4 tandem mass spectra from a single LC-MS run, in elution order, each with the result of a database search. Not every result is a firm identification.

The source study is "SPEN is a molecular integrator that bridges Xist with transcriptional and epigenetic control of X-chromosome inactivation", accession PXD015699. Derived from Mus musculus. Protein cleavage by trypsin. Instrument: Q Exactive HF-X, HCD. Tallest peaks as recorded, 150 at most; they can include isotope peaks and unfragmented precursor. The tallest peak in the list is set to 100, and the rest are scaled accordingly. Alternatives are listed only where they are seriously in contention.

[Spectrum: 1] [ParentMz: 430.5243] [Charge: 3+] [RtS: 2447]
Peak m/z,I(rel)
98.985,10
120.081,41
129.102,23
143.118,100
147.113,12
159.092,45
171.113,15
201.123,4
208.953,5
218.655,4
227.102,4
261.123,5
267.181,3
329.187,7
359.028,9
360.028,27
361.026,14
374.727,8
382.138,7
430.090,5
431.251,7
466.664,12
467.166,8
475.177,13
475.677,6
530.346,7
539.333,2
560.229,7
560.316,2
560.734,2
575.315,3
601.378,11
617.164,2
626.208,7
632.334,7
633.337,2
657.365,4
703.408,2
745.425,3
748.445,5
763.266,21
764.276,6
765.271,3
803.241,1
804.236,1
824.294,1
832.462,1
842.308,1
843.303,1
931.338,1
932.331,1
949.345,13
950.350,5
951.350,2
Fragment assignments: 147.113 y1 | 626.208 y6 | 763.266 y7 | 382.138 y7^2+ | 949.345 y8 | 475.177 y8^2+ | 560.229 y10^2+ | 171.113 b2 | 129.102 y1-18 | 931.338 y8-18 | 466.664 y8-17^2+ | 143.118 a2 | 159.092 imm W | 467.166 y8-17^2+ 13C | 475.677 y8^2+ 13C | 560.734 y10^2+ 13C | 764.276 y7 13C | 950.350 y8 13C | 951.350 y8 13C2
Assignment: AVGIWHCGS[Dehydrated]CM[Oxidation]K (long shot, 35%)

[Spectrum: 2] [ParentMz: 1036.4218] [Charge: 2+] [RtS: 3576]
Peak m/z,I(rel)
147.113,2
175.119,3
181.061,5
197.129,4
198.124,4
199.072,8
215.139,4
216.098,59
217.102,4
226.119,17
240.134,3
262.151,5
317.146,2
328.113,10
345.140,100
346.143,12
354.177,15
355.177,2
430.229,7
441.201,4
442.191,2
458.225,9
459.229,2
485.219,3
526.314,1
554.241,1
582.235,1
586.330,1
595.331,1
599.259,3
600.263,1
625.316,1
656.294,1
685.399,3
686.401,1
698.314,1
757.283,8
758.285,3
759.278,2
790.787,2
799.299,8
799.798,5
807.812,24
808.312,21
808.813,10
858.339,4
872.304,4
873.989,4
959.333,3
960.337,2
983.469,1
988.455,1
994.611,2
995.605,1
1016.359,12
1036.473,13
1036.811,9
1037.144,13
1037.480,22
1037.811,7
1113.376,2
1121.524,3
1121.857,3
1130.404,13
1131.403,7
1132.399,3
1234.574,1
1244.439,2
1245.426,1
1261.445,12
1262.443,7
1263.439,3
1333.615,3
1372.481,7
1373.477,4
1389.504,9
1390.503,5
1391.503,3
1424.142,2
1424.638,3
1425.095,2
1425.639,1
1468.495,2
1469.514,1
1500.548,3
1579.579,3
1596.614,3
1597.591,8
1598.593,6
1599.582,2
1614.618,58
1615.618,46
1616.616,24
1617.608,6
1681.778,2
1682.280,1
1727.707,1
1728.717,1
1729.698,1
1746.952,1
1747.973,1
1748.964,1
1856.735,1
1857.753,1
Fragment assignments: 147.113 y1 | 872.304 y8 | 959.333 y9 | 1016.359 y10 | 1130.404 y11 | 1261.445 y12 | 1389.504 y13 | 759.278 y14^2+ | 1614.618 y15 | 807.812 y15^2+ | 1727.707 y16 | 1856.735 y17 | 216.098 b2 | 345.140 b3 | 458.225 b4 | 808.312 y8-64 | 1113.376 y11-17 | 1372.481 y13-17 | 1500.548 y14-17 | 1596.614 y15-18 | 1597.591 y15-17 | 799.299 y15-17^2+ | 199.072 b2-17 | 328.113 b3-17 | 441.201 b4-17 | 317.146 a3 | 430.229 a4 | 198.124 int PQ-28 | 226.119 int PQ | 354.177 int PQQ | 485.219 int PQQM | 599.259 int PQQMN | 217.102 b2 13C | 346.143 b3 13C | 355.177 int PQQ 13C | 459.229 b4 13C | 600.263 int PQQMN 13C | 799.798 y15-17^2+ 13C | 960.337 y9 13C | 1131.403 y11 13C | 1132.399 y11 13C2 | 1262.443 y12 13C | 1263.439 y12 13C2 | 1373.477 y13-17 13C | 1390.503 y13 13C | 1391.503 y13 13C2 | 1598.593 y15-17 13C | 1615.618 y15 13C | 1616.616 y15 13C2 | 1617.608 y15 13C3 | 1728.717 y16 13C | 1857.753 y17 13C
Assignment: SQEIPQQMNGSD[Dehydrated]CGM[Oxidation]FACK (long shot, 30%)

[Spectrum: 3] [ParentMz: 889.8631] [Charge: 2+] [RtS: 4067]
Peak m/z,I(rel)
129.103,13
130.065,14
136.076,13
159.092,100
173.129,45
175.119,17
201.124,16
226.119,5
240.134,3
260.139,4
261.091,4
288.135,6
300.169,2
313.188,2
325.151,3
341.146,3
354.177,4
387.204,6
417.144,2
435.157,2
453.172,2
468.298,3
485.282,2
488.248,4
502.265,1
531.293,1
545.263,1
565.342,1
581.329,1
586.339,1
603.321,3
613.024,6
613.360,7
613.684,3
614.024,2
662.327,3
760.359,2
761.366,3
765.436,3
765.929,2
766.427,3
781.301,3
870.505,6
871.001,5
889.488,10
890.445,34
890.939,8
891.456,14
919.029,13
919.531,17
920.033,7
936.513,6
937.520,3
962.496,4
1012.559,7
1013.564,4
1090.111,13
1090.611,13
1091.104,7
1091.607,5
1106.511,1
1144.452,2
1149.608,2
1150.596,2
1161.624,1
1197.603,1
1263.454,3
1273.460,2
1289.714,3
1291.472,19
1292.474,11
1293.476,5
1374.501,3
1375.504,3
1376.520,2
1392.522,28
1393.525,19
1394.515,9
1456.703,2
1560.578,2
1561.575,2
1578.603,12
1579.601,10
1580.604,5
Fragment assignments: 175.119 y1 | 1291.472 y11 | 1392.522 y12 | 1578.603 y13 | 201.124 b2 | 387.204 b3 | 488.248 b4 | 1273.460 y11-18 | 1374.501 y12-18 | 1560.578 y13-18 | 781.301 y13-17^2+ | 173.129 a2 | 260.139 int WT-28 | 288.135 int WT | 300.169 int LW | 136.076 imm Y | 159.092 imm W | 1292.474 y11 13C | 1293.476 y11 13C2 | 1375.504 y12-18 13C | 1393.525 y12 13C | 1561.575 y13-18 13C | 1579.601 y13 13C | 1580.604 y13 13C2
Assignment: SLWTCSVESSM[Oxidation]E[Dehydrated]YCR (long shot, 5%) / SLWTCSVE[Dehydrated]SSM[Oxidation]EYCR (long shot, 5%) / SLWTCSVES[Dehydrated]SM[Oxidation]EYCR (long shot, 5%) / SLWTCSVESS[Dehydrated]M[Oxidation]EYCR (long shot, 5%)
The peaks do not settle the modification site.

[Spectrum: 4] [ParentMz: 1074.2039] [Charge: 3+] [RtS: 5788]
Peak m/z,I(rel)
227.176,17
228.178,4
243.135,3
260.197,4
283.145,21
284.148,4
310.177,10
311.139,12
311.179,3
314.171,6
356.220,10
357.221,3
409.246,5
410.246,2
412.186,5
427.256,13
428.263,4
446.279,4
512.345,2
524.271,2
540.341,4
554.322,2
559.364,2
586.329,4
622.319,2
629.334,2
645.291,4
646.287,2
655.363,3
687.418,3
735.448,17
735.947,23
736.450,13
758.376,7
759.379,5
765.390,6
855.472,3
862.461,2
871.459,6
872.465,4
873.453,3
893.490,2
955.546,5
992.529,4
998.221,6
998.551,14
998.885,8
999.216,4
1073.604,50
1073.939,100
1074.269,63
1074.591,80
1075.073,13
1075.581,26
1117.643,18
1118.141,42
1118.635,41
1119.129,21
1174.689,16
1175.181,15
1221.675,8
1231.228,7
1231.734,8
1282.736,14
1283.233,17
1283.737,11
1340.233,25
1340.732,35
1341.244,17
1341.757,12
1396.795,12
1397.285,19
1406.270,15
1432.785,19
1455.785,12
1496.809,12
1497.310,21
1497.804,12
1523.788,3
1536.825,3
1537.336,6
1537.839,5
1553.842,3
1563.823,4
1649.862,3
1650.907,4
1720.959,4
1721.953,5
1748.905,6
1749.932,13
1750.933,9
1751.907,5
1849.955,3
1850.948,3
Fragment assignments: 260.197 y2 | 446.279 y3 | 559.364 y4 | 687.418 y5 | 554.322 y9^2+ | 1221.675 y10 | 1720.959 y15 | 1849.955 y16 | 311.139 b2 | 412.186 b3 | 428.263 y3-18 | 283.145 a2 | 284.148 a2 13C | 1721.953 y15 13C | 1850.948 y16 13C
Assignment: YFTSETDDIANLEASVLENPSHVQLWLK as its M+1 isotope (very likely, 90%)
Molecular formula: C145H219N35O48
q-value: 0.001